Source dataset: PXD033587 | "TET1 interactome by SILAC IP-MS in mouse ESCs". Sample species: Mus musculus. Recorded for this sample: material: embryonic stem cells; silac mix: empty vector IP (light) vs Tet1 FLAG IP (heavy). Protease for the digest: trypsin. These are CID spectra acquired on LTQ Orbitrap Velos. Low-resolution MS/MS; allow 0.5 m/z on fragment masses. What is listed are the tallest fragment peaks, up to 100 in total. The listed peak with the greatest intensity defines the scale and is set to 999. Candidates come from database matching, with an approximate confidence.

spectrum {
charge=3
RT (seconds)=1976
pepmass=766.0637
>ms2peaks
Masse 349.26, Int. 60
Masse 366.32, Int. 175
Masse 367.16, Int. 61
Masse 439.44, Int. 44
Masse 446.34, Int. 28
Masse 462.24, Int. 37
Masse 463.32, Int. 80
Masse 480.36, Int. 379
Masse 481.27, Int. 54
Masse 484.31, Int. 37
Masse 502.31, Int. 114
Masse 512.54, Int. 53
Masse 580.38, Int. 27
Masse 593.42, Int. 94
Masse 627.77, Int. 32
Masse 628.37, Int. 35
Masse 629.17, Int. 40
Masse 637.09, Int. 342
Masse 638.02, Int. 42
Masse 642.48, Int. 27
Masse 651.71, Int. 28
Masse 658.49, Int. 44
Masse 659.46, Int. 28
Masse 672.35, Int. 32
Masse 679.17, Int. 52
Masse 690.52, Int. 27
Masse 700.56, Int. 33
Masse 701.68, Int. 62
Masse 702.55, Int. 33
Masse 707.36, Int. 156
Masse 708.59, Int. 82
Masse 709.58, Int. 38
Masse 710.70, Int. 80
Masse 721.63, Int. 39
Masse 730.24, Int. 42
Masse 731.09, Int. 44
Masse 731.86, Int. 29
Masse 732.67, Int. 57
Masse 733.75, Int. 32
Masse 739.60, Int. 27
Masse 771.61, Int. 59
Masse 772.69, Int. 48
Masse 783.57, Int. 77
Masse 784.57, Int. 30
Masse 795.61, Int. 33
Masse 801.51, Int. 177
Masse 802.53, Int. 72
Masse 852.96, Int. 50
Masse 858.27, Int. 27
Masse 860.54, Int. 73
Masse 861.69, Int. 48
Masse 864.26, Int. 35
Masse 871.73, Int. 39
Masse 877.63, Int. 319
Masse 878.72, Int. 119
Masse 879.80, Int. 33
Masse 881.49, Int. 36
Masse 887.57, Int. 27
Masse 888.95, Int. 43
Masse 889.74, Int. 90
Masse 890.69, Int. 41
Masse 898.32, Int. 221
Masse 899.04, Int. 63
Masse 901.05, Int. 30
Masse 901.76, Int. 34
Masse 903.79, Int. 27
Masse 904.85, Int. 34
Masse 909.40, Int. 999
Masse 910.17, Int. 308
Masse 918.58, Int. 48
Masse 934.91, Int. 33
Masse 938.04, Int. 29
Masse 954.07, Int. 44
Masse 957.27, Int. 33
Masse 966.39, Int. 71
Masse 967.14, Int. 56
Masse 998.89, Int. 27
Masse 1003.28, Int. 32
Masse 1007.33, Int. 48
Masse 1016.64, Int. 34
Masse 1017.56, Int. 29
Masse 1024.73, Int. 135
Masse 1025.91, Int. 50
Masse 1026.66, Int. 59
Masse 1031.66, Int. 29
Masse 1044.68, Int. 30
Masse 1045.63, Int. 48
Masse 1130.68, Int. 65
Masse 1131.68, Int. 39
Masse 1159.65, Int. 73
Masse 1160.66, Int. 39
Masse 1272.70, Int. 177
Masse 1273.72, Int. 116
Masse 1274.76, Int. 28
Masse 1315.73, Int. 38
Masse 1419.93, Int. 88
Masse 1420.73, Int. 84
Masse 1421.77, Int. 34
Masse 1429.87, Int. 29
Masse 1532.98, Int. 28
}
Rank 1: VEGSEPTTPFNLFIGNLNPNK[Label:13C(6)15N(2)] [0.99]
Modifications: a heavy SILAC label on K21
Calculated mass: 2295.1627 Da
Precursor mass error: +2.9 ppm
Cleavages seen: 11 of 20
From protein: Nucleolin (Ncl, P09405)
Position in protein: 300-320
Protein's organism: Mus musculus
Observed mass: 2295.169 Da
Labelled peaks: y3-NH3 349.26, y3 366.32, y3 iso1 367.16, y4-NH3 463.32, y4 480.36, y4 iso1 481.27, b5-H2O 484.31, b5 502.31, b11++ 580.38, y5 593.42, b12++ 637.09, y6 707.36, b8 801.51, b8 iso1 802.53, y8-NH3 860.54, y8-NH3 iso1 861.69, y8 877.63, y8 iso1 878.72, y16++ 898.32, b17++ 909.40, y9 1024.73, y9 iso1 1025.91, b10 1045.63, b11 1159.65, b11 iso1 1160.66, b12 1272.70, b12 iso1 1273.72, b13 1419.93, b13 iso1 1420.73, b14 1532.98